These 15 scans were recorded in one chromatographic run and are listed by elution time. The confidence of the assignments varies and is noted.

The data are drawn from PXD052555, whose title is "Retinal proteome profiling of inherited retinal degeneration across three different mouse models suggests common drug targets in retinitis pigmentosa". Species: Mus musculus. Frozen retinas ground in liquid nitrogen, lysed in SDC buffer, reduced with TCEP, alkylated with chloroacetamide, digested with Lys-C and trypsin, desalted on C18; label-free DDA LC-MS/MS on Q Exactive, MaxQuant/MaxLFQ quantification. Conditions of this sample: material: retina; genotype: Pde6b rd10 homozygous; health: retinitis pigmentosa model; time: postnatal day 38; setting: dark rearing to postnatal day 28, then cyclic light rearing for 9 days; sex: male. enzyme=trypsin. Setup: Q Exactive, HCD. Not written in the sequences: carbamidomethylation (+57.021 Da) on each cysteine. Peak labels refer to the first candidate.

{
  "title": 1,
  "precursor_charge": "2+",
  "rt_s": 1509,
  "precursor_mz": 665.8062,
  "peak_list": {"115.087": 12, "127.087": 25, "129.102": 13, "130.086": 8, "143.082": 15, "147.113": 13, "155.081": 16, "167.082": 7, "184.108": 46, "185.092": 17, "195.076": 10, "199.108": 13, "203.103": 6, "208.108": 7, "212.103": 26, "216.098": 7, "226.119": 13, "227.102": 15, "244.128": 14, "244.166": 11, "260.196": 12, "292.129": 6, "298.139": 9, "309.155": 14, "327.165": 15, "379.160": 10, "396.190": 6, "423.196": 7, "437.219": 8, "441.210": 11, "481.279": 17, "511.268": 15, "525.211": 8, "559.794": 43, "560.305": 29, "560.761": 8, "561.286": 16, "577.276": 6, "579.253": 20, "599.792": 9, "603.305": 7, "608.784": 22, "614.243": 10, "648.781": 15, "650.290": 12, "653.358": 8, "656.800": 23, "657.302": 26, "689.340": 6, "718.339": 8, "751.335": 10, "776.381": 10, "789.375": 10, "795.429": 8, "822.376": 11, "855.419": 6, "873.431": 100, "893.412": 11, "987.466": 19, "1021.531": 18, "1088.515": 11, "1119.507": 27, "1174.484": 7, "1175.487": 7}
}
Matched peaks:
* 147.113 = y_1
* 603.305 = y_7
* 718.339 = y_8
* 789.375 = y_9
* 226.119 = b_2
* 129.102 = y_1-18
* 130.086 = y_1-17
* 208.108 = b_2-18
* 525.211 = b_5-17
* 656.800 = prec-18(2+)
* 657.302 = prec-18(2+) iso1
Ranking:
1. QPMNAADGAAAGEK: good
Bond coverage: 5 of 13 | Protein's organism: Mus musculus | Order taken from the database: Q1-P2, M3-A5, G8-E13
Likely interfering peptide: AATTNPSQGEDLK (2+, m/z 666.33): b_2 143.082, b_3 244.128, y_2 260.196, y_5 561.286, y_7 776.381, y_8 873.431

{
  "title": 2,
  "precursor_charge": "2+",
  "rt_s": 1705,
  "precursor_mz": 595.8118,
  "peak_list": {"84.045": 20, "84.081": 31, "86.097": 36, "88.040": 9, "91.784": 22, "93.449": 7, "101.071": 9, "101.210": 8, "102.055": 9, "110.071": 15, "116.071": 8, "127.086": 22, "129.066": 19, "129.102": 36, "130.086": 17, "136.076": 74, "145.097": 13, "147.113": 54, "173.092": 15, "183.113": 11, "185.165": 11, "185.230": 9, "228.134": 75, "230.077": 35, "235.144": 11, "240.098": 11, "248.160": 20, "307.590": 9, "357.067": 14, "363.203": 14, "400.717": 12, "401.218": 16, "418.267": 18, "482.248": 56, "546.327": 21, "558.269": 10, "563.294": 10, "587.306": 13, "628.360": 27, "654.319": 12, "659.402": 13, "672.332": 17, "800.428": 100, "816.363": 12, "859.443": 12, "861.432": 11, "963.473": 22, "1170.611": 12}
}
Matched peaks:
* 147.113 = y_1
* 800.428 = y_7
* 400.717 = y_7(2+)
* 482.248 = y_8(2+)
* 129.066 = b_2
* 228.134 = b_3
* 129.102 = y_1-18
* 130.086 = y_1-17
* 101.071 = a_2
* 654.319 = internal PERVGD
* 84.045 = E-18 immonium
* 84.081 = K-17 immonium
* 88.040 = D immonium
* 102.055 = E immonium
* 136.076 = Y immonium
Ranking:
1. AGVYPERVGDK: good
Bond coverage: 4 of 10 | Protein's organism: Mus musculus | Order taken from the database: A1-G2, P5-D10

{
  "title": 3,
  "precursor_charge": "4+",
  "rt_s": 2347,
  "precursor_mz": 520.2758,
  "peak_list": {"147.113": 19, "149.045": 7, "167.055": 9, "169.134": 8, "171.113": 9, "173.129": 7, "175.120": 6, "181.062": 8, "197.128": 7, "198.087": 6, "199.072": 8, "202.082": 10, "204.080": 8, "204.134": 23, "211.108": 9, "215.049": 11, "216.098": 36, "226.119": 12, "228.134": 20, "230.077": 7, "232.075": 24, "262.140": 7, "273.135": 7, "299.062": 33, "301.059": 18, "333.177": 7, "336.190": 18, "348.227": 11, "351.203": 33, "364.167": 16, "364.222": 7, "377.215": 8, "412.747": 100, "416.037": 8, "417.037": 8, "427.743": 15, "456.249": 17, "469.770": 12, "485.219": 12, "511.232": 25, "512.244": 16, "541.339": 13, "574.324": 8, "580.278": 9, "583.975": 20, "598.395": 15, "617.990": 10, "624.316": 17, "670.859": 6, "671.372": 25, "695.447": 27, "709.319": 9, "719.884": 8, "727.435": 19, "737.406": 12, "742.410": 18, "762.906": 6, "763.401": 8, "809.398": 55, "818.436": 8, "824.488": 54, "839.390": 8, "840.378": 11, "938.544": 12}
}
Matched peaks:
* 147.113 = y_1
* 262.140 = y_2
* 333.177 = y_3
* 574.324 = y_6
* 671.372 = y_7
* 336.190 = y_7(2+)
* 742.410 = y_8
* 938.544 = y_10
* 469.770 = y_10(2+)
* 670.859 = y_13(2+)
* 762.906 = y_15(2+)
* 583.975 = y_17(3+)
* 228.134 = b_2
* 211.108 = b_2-17
* 763.401 = y_15(2+) iso1
Ranking:
1. VQTPQSPHQHPVAPGAIADK: firm
Bond coverage: 11 of 19 | Protein's organism: Mus musculus | Order taken from the database: V1-Q2, P4-Q5, S6-P7, H8-H10, P11-V12, G15-I17

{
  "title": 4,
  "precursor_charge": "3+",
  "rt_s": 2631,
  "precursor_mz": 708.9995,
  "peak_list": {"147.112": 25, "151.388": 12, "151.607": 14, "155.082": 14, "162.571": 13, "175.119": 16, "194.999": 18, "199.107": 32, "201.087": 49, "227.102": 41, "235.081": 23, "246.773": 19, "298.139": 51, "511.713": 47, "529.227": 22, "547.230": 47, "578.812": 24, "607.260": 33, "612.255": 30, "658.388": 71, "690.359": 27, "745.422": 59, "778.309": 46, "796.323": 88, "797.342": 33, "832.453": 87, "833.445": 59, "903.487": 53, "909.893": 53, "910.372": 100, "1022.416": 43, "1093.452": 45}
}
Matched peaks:
* 147.112 = y_1
* 658.388 = y_8
* 745.422 = y_9
* 832.453 = y_10
* 903.487 = y_11
* 796.323 = b_8
* 1022.416 = b_10
* 511.713 = b_10(2+)
* 1093.452 = b_11
* 547.230 = b_11(2+)
* 235.081 = b_2-17
* 778.309 = b_8-18
* 155.082 = internal PG
* 199.107 = internal PE-28
* 201.087 = internal EA
* 227.102 = internal PE
* 298.139 = internal PEA
Ranking:
1. NHPGSDTSPEAEASSGGGGVALK: good
Bond coverage: 8 of 22 | Protein's organism: Mus musculus | Order taken from the database: N1-S8, P9-E10, G16-L22

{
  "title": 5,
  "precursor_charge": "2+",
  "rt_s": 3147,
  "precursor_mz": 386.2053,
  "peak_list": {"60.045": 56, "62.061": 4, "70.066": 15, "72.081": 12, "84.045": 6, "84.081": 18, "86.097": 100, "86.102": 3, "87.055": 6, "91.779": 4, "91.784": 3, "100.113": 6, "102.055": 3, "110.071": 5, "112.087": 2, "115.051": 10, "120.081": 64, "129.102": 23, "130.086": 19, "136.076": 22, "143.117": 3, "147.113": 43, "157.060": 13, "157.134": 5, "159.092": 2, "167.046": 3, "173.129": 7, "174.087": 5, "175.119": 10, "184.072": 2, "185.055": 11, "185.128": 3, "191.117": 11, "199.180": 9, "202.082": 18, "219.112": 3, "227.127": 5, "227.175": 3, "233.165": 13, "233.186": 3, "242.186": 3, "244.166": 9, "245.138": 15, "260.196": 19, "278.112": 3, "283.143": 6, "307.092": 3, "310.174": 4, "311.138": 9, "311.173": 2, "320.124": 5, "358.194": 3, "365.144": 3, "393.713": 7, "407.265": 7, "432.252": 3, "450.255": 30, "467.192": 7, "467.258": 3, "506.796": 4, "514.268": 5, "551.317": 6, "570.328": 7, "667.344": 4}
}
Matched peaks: no assignments
Ranking: no peptide assigned

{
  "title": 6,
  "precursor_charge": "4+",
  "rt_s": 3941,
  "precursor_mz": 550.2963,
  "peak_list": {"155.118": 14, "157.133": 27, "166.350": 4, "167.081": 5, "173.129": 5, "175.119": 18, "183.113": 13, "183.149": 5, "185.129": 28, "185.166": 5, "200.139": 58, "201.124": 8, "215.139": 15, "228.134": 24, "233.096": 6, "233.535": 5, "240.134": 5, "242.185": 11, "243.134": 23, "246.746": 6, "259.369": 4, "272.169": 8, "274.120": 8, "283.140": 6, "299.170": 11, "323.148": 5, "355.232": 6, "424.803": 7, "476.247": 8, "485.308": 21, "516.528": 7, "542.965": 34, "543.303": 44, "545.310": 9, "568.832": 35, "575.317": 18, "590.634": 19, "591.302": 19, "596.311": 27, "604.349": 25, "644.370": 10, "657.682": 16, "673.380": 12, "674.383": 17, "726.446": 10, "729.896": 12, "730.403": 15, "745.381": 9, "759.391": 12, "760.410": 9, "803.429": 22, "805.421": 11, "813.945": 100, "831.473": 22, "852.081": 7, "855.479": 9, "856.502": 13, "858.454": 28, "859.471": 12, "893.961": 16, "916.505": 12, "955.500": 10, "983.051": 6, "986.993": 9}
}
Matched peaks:
* 175.119 = y_1
* 272.169 = y_2
* 568.832 = y_10(2+)
* 604.349 = y_11(2+)
* 729.896 = y_13(2+)
* 813.945 = y_15(2+)
* 542.965 = y_15(3+)
* 893.961 = y_16(2+)
* 596.311 = y_16(3+)
* 657.682 = y_18(3+)
* 228.134 = b_2
* 299.170 = b_3
* 200.139 = a_2
* 274.120 = internal LC
* 283.140 = internal PAN
* 323.148 = internal ANH
* 543.303 = y_15(3+) iso1
* 730.403 = y_13(2+) iso1
Ranking:
1. NLALCPANHAPLREQGAIPR: good
Bond coverage: 9 of 19 | Protein's organism: Mus musculus | Order taken from the database: N1-L2, P6-A7, N8-H9, P11-I18
Likely interfering peptide: ALLEVVQSGGK (2+, m/z 550.82): b_2 185.129, y_5 476.247, y_6 575.317, y_7 674.383, y_8 803.429, y_9 916.505

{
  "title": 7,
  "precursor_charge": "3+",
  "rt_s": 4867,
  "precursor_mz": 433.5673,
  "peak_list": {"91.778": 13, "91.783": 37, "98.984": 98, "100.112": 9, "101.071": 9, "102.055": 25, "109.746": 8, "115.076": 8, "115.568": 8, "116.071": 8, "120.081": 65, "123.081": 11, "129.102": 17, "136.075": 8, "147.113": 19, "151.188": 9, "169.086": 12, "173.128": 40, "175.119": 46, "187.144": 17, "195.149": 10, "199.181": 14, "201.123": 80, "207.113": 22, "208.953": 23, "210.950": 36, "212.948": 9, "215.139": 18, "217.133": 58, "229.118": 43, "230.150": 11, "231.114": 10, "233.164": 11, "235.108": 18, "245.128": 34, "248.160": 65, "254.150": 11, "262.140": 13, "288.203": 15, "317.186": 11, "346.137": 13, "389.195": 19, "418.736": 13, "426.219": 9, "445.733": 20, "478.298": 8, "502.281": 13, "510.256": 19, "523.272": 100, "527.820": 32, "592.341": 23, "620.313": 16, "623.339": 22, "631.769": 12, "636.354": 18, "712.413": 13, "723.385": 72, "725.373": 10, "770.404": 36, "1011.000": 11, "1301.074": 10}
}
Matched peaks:
* 175.119 = y_1
* 426.219 = y_3
* 523.272 = y_4
* 262.140 = y_4(2+)
* 636.354 = y_5
* 723.385 = y_6
* 418.736 = y_7(2+)
* 229.118 = b_2
* 201.123 = a_2
* 102.055 = E immonium
* 120.081 = F immonium
Ranking:
1. VEFSISLPNHR: firm
Bond coverage: 7 of 10 | Protein's organism: Mus musculus | Order taken from the database: V1-E2, F3-S4, N9-H10

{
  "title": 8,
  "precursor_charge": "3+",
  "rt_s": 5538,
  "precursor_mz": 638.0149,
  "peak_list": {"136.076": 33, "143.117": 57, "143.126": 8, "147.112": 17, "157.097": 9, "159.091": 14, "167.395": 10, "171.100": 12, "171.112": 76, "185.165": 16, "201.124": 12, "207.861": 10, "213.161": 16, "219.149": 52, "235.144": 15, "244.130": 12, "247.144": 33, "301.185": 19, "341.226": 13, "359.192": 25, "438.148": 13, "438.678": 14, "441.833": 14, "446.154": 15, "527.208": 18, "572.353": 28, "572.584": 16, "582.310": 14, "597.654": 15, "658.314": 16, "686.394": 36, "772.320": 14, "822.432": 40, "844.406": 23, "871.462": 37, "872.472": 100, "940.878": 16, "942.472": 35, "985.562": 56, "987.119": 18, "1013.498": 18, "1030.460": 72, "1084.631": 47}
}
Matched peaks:
* 147.112 = y_1
* 572.353 = y_5
* 686.394 = y_6
* 872.472 = y_7
* 985.562 = y_8
* 1084.631 = y_9
* 871.462 = y_16(2+)
* 171.112 = b_2
* 301.185 = y_3-18
* 143.117 = a_2
* 157.097 = internal VG
* 185.165 = internal LV-28
* 213.161 = internal LV
* 244.130 = internal VGS
* 159.091 = W immonium
Ranking:
1. VAVGSDADLVIWNPRATK: good
Bond coverage: 7 of 17 | Protein's organism: Mus musculus | Order taken from the database: V1-A2, V3-L9, P14-T17

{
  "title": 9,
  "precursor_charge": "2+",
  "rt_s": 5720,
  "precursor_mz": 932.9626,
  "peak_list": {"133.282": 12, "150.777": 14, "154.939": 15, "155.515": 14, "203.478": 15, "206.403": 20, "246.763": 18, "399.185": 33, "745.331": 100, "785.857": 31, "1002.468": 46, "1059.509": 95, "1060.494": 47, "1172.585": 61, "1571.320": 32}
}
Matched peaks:
* 745.331 = y_7
* 1002.468 = y_10
* 1059.509 = y_11
* 1172.585 = y_12
* 399.185 = b_4-18
Ranking:
1. ESSIYLIGGSIPEEDAGK: tentative

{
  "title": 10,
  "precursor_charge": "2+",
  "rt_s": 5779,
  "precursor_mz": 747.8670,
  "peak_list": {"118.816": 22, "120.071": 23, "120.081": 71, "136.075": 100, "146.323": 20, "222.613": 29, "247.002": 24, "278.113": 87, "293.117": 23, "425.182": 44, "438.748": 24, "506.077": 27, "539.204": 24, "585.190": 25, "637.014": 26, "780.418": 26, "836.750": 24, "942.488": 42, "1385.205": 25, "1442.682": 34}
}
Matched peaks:
* 942.488 = y_7
* 278.113 = b_2
* 425.182 = b_3
* 120.081 = F immonium
* 136.075 = Y immonium
Ranking:
1. YNFQYELVQYK: good
Bond coverage: 3 of 10 | Protein's organism: Mus musculus | Order taken from the database: Y1-N2, Y5-K11

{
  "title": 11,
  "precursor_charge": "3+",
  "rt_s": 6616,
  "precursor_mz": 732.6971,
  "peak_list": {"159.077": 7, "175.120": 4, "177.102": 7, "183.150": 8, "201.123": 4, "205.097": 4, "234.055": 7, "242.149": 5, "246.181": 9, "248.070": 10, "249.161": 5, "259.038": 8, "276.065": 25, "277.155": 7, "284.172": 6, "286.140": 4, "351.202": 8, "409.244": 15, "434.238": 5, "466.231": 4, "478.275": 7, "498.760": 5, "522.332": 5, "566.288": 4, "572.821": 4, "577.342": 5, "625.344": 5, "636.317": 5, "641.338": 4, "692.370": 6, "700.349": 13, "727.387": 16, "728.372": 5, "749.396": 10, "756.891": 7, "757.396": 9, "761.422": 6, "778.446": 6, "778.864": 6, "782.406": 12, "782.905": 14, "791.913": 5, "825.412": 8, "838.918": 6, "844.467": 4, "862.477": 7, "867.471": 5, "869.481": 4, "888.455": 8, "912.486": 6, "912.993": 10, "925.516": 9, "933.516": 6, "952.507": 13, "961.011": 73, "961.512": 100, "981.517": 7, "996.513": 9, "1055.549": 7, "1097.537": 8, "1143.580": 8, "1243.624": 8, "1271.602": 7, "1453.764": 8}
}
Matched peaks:
* 246.181 = y_2
* 409.244 = y_3
* 522.332 = y_4
* 778.446 = y_6
* 925.516 = y_7
* 912.486 = y_15(2+)
* 961.011 = y_16(2+)
* 276.065 = b_2
* 761.422 = y_6-17
* 952.507 = y_16-17(2+)
* 248.070 = a_2
* 625.344 = internal PSGRLN
* 912.993 = y_15(2+) iso1
* 961.512 = y_16(2+) iso1
Ranking:
1. DCPSGRLNLEEFQQLYVK: good
Bond coverage: 7 of 17 | Protein's organism: Mus musculus | Order taken from the database: D1-C2, S4-E11, V17-K18

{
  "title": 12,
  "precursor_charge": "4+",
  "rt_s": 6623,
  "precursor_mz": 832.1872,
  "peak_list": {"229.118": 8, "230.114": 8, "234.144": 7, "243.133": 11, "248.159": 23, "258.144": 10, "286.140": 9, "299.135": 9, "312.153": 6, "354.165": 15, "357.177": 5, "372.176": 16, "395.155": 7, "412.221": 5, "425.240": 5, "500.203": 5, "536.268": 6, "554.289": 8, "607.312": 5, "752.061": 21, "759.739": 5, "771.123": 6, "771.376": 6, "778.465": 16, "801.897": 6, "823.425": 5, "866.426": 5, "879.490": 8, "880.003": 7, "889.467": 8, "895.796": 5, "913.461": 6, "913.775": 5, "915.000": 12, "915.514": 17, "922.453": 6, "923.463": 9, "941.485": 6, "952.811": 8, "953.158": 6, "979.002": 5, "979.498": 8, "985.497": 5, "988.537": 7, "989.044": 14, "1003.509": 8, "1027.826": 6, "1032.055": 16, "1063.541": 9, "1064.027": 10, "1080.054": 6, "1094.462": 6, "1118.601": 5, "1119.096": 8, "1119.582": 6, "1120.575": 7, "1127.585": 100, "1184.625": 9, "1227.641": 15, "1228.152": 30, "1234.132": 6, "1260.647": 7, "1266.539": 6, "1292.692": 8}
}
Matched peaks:
* 1003.509 = y_9
* 922.453 = y_16(2+)
* 979.002 = y_17(2+)
* 1127.585 = y_20(2+)
* 752.061 = y_20(3+)
* 1227.641 = y_22(2+)
* 243.133 = b_2
* 372.176 = b_3
* 985.497 = y_9-18
* 913.461 = y_16-18(2+)
* 354.165 = b_3-18
* 979.498 = y_17(2+) iso1
* 1228.152 = y_22(2+) iso1
Ranking:
1. EIEVTATQSIPSLLLEETPRDGVSRQEEAK: tentative

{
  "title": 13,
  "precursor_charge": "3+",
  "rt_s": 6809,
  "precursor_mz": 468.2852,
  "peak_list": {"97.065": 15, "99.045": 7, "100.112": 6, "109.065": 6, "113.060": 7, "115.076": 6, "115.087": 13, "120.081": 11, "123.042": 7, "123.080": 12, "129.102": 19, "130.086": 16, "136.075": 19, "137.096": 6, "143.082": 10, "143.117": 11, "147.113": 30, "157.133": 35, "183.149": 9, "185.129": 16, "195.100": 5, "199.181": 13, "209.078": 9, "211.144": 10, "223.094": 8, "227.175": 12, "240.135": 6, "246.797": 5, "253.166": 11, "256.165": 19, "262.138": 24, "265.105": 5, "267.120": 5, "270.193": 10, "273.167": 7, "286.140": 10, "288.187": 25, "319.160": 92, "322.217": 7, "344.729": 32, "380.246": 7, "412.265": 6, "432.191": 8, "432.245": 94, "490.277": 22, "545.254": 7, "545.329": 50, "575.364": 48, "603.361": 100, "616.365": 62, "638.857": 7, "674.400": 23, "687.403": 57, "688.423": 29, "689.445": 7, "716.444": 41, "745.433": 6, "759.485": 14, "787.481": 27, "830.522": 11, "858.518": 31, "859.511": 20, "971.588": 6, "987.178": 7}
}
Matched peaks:
* 147.113 = y_1
* 262.138 = y_2
* 319.160 = y_3
* 432.245 = y_4
* 545.329 = y_5
* 273.167 = y_5(2+)
* 616.365 = y_6
* 687.403 = y_7
* 270.193 = b_2
* 490.277 = b_4
* 603.361 = b_5
* 716.444 = b_6
* 787.481 = b_7
* 858.518 = b_8
* 129.102 = y_1-18
* 130.086 = y_1-17
* 253.166 = b_2-17
* 575.364 = a_5
* 759.485 = a_7
* 830.522 = a_8
* 115.087 = internal AA-28
* 143.082 = internal AA
* 157.133 = internal LA-28
* 185.129 = internal LA
* 199.181 = internal LL-28
* 227.175 = internal LL
* 256.165 = internal LAA
* 286.140 = internal LGD
* 136.075 = Y immonium
Ranking:
1. LRYGLLAAILGDK: firm
Bond coverage: 10 of 12 | Protein's organism: Mus musculus | Order taken from the database: L1-R2, Y3-G4

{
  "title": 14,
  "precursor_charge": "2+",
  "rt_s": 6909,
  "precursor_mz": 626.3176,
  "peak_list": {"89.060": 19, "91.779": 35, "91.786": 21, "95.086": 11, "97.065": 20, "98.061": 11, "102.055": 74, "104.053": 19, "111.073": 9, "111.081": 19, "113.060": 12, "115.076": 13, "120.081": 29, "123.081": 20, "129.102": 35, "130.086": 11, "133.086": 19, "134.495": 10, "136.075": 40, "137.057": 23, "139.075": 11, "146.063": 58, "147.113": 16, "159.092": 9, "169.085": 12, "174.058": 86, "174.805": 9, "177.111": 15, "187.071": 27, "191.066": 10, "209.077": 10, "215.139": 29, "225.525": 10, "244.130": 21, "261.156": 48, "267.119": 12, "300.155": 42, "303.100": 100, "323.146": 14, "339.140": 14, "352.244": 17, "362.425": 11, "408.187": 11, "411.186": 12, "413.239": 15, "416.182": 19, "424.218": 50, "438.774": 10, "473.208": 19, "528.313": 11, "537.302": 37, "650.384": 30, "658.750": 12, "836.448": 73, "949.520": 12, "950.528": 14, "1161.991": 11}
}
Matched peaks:
* 147.113 = y_1
* 261.156 = y_2
* 424.218 = y_3
* 537.302 = y_4
* 650.384 = y_5
* 836.448 = y_7
* 949.520 = y_8
* 174.058 = b_1
* 303.100 = b_2
* 416.182 = b_3
* 473.208 = b_4
* 129.102 = y_1-18
* 130.086 = y_1-17
* 244.130 = y_2-17
* 146.063 = a_1
* 187.071 = internal GE
* 300.155 = internal ELG
* 413.239 = internal LGEL
* 102.055 = E immonium
* 104.053 = M immonium
* 136.075 = Y immonium
* 950.528 = y_8 iso1
Ranking:
1. (ac)-MELGELLYNK: firm
Bond coverage: 9 of 9 | Protein's organism: Mus musculus | Order taken from the database: none

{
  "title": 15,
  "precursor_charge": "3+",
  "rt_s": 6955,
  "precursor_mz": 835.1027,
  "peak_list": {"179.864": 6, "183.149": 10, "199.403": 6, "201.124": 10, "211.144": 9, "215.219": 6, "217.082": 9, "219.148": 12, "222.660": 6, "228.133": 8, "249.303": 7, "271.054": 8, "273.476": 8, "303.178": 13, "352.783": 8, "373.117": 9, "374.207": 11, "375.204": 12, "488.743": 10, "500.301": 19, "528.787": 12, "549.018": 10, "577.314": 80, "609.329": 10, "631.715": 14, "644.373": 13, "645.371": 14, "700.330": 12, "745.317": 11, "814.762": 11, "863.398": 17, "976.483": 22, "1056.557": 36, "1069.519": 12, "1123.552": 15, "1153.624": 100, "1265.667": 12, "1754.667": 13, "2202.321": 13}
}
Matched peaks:
* 303.178 = y_2
* 644.373 = y_5
* 1056.557 = y_9
* 528.787 = y_9(2+)
* 1153.624 = y_10
* 577.314 = y_10(2+)
* 217.082 = b_2
* 700.330 = b_6
* 863.398 = b_7
* 976.483 = b_8
* 1123.552 = b_9
* 183.149 = internal PI-28
* 201.124 = internal SL
* 211.144 = internal PI
* 228.133 = internal VQ
* 374.207 = internal PIY
* 375.204 = internal FVQ
* 609.329 = internal PPSLDV
Ranking:
1. TDLCPIYIFVQPPSLDVLEQR: good
Bond coverage: 9 of 20 | Protein's organism: Mus musculus | Order taken from the database: T1-D2, L3-I6, V10-Q11, P13-D16, V17-E19, Q20-R21